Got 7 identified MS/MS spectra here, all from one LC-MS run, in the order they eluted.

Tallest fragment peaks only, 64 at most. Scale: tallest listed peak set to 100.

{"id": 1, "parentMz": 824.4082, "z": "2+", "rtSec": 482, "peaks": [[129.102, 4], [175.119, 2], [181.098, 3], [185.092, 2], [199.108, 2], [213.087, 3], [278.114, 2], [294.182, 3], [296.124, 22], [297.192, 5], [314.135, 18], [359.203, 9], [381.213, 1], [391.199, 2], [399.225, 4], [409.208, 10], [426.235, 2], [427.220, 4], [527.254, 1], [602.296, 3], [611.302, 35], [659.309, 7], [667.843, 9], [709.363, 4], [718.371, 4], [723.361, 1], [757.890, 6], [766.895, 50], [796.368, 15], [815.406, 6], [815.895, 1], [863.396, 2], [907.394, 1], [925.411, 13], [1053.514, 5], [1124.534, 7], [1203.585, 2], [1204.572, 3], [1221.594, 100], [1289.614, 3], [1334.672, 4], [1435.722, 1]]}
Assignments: y11 = 1221.594 | y14++ = 766.895 | y11++ = 611.302 | b3-H2O = 296.124 | b3 = 314.135 | y7 = 796.368 | y8 = 925.411 | b4-H2O = 409.208 | y12++ = 667.843 | y3 = 359.203 | y6 = 659.309 | y10 = 1124.534 | p-H2O++ = 815.406 | y14-H2O++ = 757.890 | y9 = 1053.514 | internal PAK = 297.192 | y12 = 1334.672 | b4 = 427.220 | y13++ = 718.371 | y13-H2O++ = 709.363 | a4 = 399.225 | b12 = 1289.614 | b2 = 213.087 | internal PT-H2O = 181.098 | y5 = 602.296 | y11-NH3 = 1204.572 | a2 = 185.092 | y11-H2O = 1203.585 | y1 = 175.119 | internal PT = 199.108 | internal PAKE = 426.235 | p-NH3++ = 815.895 | y13 = 1435.722 | y9++ = 527.254 | y8-H2O = 907.394
Proposed peptides:
- DPTLPAKEHGNEPSR, probability 99%
Mods: none
Molecular formula: C69H110N22O25
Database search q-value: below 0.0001

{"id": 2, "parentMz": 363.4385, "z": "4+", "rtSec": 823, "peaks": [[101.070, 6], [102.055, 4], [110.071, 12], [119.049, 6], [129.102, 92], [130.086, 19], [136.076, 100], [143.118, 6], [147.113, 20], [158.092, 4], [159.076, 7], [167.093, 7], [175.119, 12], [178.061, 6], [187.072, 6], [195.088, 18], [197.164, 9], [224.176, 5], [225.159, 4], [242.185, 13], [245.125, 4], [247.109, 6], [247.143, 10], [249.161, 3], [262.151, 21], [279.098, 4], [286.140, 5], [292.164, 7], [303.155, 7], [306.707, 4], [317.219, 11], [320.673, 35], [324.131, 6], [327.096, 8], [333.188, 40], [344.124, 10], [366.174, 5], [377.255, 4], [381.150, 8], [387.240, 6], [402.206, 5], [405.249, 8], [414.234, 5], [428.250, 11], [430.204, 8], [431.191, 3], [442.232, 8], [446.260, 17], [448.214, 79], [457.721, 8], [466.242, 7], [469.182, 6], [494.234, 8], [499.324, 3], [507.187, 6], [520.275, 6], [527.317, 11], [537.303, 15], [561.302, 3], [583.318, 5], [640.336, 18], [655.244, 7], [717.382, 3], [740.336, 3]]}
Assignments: Y immonium = 136.076 | y1-H2O = 129.102 | y6++ = 320.673 | y1 = 147.113 | y1-NH3 = 130.086 | y6 = 640.336 | internal GH = 195.088 | y4 = 446.260 | b2 = 242.185 | H immonium = 110.071 | y3 = 317.219 | y4-H2O = 428.250 | internal GHEG = 381.150 | b8-H2O++ = 494.234 | y8-NH3++ = 457.721 | b3 = 405.249 | y5++ = 292.164 | internal GH-CO = 167.093 | internal EG-CO = 159.076 | b4 = 520.275 | internal GHE = 324.131 | internal EG = 187.072 | Q immonium = 101.070 | b3-H2O = 387.240 | y5 = 583.318 | y7++ = 402.206 | b2-H2O = 224.176 | E immonium = 102.055 | internal YD = 279.098 | a3 = 377.255 | b2-NH3 = 225.159
Proposed peptides:
- KIYDQYGHEGLK, probability 99%
Mods: none
Molecular formula: C66H99N17O20
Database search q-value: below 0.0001

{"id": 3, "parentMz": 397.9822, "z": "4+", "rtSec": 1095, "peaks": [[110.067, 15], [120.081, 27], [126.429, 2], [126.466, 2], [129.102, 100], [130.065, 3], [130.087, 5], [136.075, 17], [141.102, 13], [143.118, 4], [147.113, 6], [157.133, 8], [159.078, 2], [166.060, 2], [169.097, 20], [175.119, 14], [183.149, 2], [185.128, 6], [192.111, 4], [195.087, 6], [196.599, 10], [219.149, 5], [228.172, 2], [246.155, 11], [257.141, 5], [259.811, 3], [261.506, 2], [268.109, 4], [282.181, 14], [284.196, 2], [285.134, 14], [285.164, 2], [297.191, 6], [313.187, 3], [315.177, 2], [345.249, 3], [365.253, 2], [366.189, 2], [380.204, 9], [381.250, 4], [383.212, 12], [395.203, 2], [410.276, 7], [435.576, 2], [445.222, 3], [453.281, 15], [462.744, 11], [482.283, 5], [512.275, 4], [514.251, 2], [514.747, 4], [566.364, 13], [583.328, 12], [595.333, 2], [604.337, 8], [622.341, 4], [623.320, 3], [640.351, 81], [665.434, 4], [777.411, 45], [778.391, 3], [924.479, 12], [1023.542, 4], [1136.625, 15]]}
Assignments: a2 = 129.102 | y6 = 640.351 | y7 = 777.411 | F immonium = 120.081 | internal PA = 169.097 | b5 = 453.281 | y10 = 1136.625 | internal PAI = 282.181 | y1 = 175.119 | internal FH = 285.134 | internal PA-CO = 141.102 | b6 = 566.364 | y8 = 924.479 | y3 = 383.212 | y5 = 583.328 | y8++ = 462.744 | y2 = 246.155 | y7-H2O++ = 380.204 | internal AI-CO = 157.133 | y11++ = 604.337 | internal KPAI = 410.276 | internal HG = 195.087 | internal AI = 185.128 | internal KPA = 297.191 | y4 = 482.283 | internal FH-CO = 257.141 | y9++ = 512.275 | y9 = 1023.542 | internal PAIV = 381.250 | b7 = 665.434 | y6-H2O = 622.341 | y3++ = 192.111 | y6-NH3 = 623.320 | y7+++ = 259.811 | internal HGTV = 395.203 | b12-NH3++ = 595.333 | y12+++ = 435.576 | y3-NH3 = 366.189 | internal GT = 159.078 | internal AIV = 284.196 | internal VK = 228.172
Proposed peptides:
- GVKPAIVFHGTVHAR, probability 99%
Mods: none
Molecular formula: C73H117N23O17
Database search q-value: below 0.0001

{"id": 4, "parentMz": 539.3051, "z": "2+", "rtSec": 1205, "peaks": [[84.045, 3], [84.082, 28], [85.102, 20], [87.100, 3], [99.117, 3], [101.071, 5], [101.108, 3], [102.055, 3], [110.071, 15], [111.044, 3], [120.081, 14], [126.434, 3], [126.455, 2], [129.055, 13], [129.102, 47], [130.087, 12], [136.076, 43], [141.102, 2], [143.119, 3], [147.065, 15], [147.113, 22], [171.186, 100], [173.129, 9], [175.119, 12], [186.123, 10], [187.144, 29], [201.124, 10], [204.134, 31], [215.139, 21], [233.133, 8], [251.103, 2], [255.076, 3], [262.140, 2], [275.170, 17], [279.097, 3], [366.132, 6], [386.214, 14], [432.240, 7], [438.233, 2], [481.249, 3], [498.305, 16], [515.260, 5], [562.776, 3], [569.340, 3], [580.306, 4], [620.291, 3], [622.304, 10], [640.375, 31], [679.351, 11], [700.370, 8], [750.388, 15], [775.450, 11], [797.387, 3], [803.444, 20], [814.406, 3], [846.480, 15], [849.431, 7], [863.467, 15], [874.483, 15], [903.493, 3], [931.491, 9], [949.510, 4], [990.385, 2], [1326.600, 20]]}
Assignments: y1-H2O = 129.102 | Y immonium = 136.076 | b6 = 640.375 | y2 = 204.134 | K-NH3 immonium = 84.082 | y1 = 147.113 | b7 = 803.444 | y3 = 275.170 | b4 = 498.305 | a8 = 846.480 | b8 = 874.483 | y1-NH3 = 130.087 | a7 = 775.450 | y2-H2O = 186.123 | b9 = 931.491 | y6 = 580.306 | y9-H2O = 903.493 | K immonium = 101.108 | b5 = 569.340 | y4 = 438.233
Proposed peptides:
- RLLDAAYAGK, probability 99%
Mods: none
Molecular formula: C48H80N14O14
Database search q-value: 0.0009

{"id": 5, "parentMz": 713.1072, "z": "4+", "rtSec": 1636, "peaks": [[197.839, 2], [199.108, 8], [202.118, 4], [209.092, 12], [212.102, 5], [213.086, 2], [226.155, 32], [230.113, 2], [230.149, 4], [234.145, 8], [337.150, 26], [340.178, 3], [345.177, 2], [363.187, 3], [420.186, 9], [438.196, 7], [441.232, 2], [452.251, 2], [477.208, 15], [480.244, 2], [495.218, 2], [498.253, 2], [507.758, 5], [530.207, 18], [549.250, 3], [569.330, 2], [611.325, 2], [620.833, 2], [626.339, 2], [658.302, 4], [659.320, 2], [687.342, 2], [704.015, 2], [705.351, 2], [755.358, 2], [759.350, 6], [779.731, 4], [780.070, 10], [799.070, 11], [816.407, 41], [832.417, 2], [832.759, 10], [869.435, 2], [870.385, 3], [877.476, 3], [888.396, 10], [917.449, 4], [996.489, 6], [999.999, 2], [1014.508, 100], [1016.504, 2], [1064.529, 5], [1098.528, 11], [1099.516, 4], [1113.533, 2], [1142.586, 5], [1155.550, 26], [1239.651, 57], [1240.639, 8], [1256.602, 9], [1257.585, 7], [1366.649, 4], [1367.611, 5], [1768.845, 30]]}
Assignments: y10 = 1014.508 | y12 = 1239.651 | y8 = 816.407 | internal KP = 226.155 | y17 = 1768.845 | b3-H2O = 337.150 | internal PTSED = 530.207 | b2-H2O = 209.092 | y2 = 234.145 | a2 = 199.108 | b4-H2O = 438.196 | y10-H2O = 996.489 | internal QT-H2O = 212.102 | y10++ = 507.758 | b10-NH3 = 1064.529 | y9 = 917.449 | internal TK = 230.149 | internal QT-CO = 202.118 | y22+++ = 779.731 | y3 = 363.187 | y5 = 549.250 | b7-H2O = 705.351 | internal DP = 213.086 | b5-H2O = 495.218 | internal PIETK = 569.330 | y3-H2O = 345.177 | y24+++ = 832.417 | y12-H2O++ = 611.325 | internal QT = 230.113 | internal PIET = 441.232
Proposed peptides:
- EPQTGPIETKPTSEDPKPTPVAADESK, probability 90%
Mods: none
Molecular formula: C122H197N31O47
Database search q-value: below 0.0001

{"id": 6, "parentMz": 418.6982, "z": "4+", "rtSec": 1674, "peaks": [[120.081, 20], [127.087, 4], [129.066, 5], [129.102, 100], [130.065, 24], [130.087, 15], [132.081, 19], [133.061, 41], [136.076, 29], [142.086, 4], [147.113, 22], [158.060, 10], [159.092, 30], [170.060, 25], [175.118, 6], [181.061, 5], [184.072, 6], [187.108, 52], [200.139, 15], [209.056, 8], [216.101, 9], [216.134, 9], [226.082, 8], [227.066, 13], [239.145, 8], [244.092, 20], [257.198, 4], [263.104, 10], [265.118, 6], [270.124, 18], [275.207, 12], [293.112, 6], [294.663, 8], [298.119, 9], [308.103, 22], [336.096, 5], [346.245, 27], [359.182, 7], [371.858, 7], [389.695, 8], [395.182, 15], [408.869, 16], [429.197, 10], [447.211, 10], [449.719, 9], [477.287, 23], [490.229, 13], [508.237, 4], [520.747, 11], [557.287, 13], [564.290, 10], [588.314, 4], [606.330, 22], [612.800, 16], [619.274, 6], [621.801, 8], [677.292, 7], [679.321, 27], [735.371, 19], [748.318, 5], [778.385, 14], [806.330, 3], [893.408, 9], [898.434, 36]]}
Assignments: y1-H2O = 129.102 | y7 = 898.434 | W immonium = 159.092 | Y immonium = 136.076 | y3 = 346.245 | y4 = 477.287 | y5 = 606.330 | y1 = 147.113 | b2 = 244.092 | y6 = 735.371 | y10-H2O++ = 612.800 | y1-NH3 = 130.087 | y9++ = 557.287 | b2-NH3 = 227.066 | y2 = 275.207 | y7++ = 449.719 | a2 = 216.101 | y5-H2O++ = 294.663 | y4++ = 239.145 | b2-H2O = 226.082 | y10++ = 621.801 | y6-H2O++ = 359.182 | y9+++ = 371.858 | internal ESKY = 508.237 | y5-H2O = 588.314 | y2-H2O = 257.198
Proposed peptides:
- DQWESKYEEMAKK, probability 99%
Mods: none
Molecular formula: C73H110N18O25S
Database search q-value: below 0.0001

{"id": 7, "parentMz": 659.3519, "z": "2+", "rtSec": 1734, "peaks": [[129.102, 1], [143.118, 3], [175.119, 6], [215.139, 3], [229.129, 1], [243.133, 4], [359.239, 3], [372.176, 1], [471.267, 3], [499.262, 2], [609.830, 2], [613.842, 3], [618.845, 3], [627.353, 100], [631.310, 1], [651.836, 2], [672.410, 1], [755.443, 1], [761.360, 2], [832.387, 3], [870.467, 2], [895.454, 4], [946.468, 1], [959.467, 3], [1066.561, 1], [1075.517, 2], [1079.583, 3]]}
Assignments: p-CH4SO++ = 627.353 | y1 = 175.119 | a2 = 143.118 | y3 = 359.239 | b11-CH4SO = 1079.583 | b9 = 959.467 | a5 = 471.267 | y8-CH4SO = 870.467 | b5 = 499.262 | y2-NH3 = 229.129 | y6 = 672.410 | y7-CH4SO = 755.443
Proposed peptides:
- GIGRDM(ox)ALELAR, probability 90%
Mods: oxidation on M6
Molecular formula: C54H96N18O18S
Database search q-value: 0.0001

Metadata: In terms of species, the sample is from Sordaria macrospora. Sample conditions: strain: R19027 (wild type); genotype: wild type; genome: PRJNA391581; material: mycelium; time: 7 days; medium: BMM liquid medium; method: trypsin digestion, pH 8. Enzymatic digestion was performed using trypsin.